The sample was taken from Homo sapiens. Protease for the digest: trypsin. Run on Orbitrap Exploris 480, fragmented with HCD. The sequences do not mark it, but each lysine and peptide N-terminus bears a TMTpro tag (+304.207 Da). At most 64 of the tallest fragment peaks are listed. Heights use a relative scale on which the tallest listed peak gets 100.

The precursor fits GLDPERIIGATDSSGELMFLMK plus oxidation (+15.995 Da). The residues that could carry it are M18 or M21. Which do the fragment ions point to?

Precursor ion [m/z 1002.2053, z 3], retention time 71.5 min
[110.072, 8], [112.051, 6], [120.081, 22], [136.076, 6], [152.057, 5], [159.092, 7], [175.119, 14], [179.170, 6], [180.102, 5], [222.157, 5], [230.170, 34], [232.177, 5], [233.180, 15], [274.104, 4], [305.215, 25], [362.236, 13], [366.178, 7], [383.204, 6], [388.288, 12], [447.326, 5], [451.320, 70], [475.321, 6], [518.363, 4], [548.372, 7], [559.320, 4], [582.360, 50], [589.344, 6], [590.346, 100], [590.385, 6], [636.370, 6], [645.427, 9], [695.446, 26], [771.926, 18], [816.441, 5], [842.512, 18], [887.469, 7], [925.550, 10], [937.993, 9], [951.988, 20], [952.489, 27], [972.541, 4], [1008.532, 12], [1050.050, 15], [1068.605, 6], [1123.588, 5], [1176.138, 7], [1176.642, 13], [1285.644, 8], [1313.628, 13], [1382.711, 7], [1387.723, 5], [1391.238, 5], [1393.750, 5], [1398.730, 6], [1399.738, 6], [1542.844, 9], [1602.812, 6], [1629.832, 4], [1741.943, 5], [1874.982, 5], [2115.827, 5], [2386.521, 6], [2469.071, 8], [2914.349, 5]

The modification is on M18: GLDPERIIGATDSSGELM(ox)FLMK. It is M18, and not M21, that fits y2 at 582.360, y3 at 695.446 and y4 at 842.512.

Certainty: almost certain
Annotation: 451.32: y1 | 582.36: y2 | 695.45: y3 | 842.51: y4 | 362.24: b1 | 475.32: b2 | 590.35: b3 | 816.44: b5 | 972.54: b6 | 1542.84: b12 | 771.93: b12^2 | 887.47: b15^2 | 951.99: b16^2 | 1008.53: b17^2 | 925.55: y5-64 | 1068.61: b7-17 | 447.33: a2 | 274.10: internal-SGE | 383.20: internal-PER | 120.08: imm. F | 305.22: whole tag | 952.49: b16^2 13C